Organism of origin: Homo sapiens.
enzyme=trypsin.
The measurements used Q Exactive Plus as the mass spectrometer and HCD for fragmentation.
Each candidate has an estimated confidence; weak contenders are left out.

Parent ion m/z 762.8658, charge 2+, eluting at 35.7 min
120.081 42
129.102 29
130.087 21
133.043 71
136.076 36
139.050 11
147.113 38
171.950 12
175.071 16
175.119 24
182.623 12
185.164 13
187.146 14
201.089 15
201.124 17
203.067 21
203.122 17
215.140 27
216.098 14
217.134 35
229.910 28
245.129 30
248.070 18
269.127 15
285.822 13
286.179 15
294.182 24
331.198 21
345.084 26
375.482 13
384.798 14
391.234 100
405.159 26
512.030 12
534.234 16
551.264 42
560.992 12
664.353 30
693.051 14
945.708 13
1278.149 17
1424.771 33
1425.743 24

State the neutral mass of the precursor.
Multiplying (m/z − 1.00728) by 2 gives a neutral mass of 1523.717 Da.

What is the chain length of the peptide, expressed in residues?
Peptide length = 13 residues.

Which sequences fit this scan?
DSC(cam)NTALVLC(cam)PFK (0.99)

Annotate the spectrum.
- y3, 391.23
- imm. C(cam), 133.04
- imm. F, 120.08
- y4, 551.26
- y1, 147.11
- y5, 664.35
- y1-H2O, 129.10
- b3-H2O, 345.08
- int C(cam)PF, 405.16
- y2, 294.18
- b2, 203.07
- y1-NH3, 130.09
- a2, 175.07
- y4-NH3, 534.23
- int TAL, 286.18